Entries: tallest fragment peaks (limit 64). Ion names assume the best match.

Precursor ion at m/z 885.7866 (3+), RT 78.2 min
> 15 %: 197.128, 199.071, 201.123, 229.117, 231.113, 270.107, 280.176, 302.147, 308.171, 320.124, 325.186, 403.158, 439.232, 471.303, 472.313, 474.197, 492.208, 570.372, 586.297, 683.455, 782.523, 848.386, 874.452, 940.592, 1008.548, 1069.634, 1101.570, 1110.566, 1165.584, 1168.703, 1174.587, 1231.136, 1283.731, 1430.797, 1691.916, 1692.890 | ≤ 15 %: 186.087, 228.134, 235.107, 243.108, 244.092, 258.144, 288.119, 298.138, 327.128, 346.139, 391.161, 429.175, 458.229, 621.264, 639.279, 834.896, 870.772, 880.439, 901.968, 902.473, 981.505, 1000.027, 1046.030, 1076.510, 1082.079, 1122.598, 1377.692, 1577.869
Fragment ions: 471.303 is y(4), 570.372 is y(5), 683.455 is y(6), 782.523 is y(7), 940.592 is y(9), 1069.634 is y(10), 1168.703 is y(11), 1283.731 is y(12), 1430.797 is y(13), 1577.869 is y(14), 1691.916 is y(15), 1008.548 is y(18)^2, 1082.079 is y(19)^2, 320.124 is b(3), 492.208 is b(5), 639.279 is b(6), 901.968 is y(16)-NH3^2, 1000.027 is y(18)-NH3^2, 403.158 is b(4)-H2O, 474.197 is b(5)-H2O, 621.264 is b(6)-H2O, 197.128 is int(PV), 201.123 is int(TV), 228.134 is int(VQ), 229.117 is int(VE), 243.108 is int(QN), 258.144 is int(GTV), 270.107 is int(EGT-H2O), 288.119 is int(EGT), 325.186 is int(PVQ), 439.232 is int(PVQN), 586.297 is int(PVQNF), 902.473 is y(16)-NH3^2 iso1
Sequences that fit: {"GDFTAFPVQNFFDVEGTVIVPAKR as its M+1 isotope": 0.90}
Modified residues: none
Share of listed intensity explained: 58%
Bonds covered: 14 of 23
Stretches of unproven order: G1-F3, T4-A5, P7-Q9, G16-T17, P21-R24

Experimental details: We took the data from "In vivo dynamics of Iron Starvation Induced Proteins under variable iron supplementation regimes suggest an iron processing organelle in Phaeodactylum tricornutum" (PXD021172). Taxonomy: Phaeodactylum tricornutum. Conditions of this sample: material: cells. Digestion enzyme: trypsin. Mass spectrometer used: Q Exactive Plus.